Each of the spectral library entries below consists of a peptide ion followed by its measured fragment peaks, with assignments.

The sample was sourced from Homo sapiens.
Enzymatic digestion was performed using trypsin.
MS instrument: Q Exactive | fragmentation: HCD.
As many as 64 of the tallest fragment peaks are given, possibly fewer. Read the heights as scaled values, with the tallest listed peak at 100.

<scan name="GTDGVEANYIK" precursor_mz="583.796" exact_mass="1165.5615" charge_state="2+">
<mass_to_charge>84.045 84.082 86.061 86.098 87.057 88.040 102.056 110.073 113.072 116.071 120.082 129.103 130.088 131.083 136.077 141.068 147.115 157.098 159.078 175.120 201.125 213.126 223.110 226.120 249.163 251.105 256.097 260.200 272.128 274.106 315.134 329.196 331.129 331.206 349.152 373.216 384.195 402.201 412.191 423.265 450.207 478.201 496.289 529.317 537.302 574.793 608.354 658.364 719.372 721.371 737.392 757.421 763.409 793.463 822.339 836.456 893.488 894.478 915.503 916.487 980.456 1002.515 1003.539 1008.502</mass_to_charge>
<h>7.6 35.4 15.3 51.1 7.4 10.2 8.7 17.5 22.2 7.1 14.7 42.7 18.7 35.4 100.0 33.5 40.6 7.7 32.5 14.8 24.5 8.5 20.9 11.3 7.8 13.9 22.7 16.6 7.4 8.5 9.9 8.2 11.0 7.3 7.6 14.3 12.2 11.4 7.5 10.6 9.2 12.7 7.8 10.4 11.2 8.0 27.6 17.1 10.1 7.7 78.3 13.1 8.1 8.3 7.7 12.1 26.9 11.7 26.6 10.2 13.0 13.1 8.2 30.4</h>
<ann>"immonium E-H2O" "immonium K-NH3" "" "immonium L/I" "immonium N" "immonium D" "immonium E" "" "" "" "" "y1-H2O" "y1-NH3" "a2" "immonium Y" "b2-H2O" "y1" "internal GV" "b2" "" "" "" "" "" "" "" "b3-H2O" "y2" "internal DGV" "b3" "internal EAN" "" "b4" "" "internal ANY" "" "" "" "b5-H2O" "y3" "" "internal EANY" "" "" "" "precursor-H2O^2" "y5" "" "" "" "y6" "" "" "" "" "y7" "y8" "" "" "" "" "" "" "y9"</ann>
</scan>
Assignment confidence: confident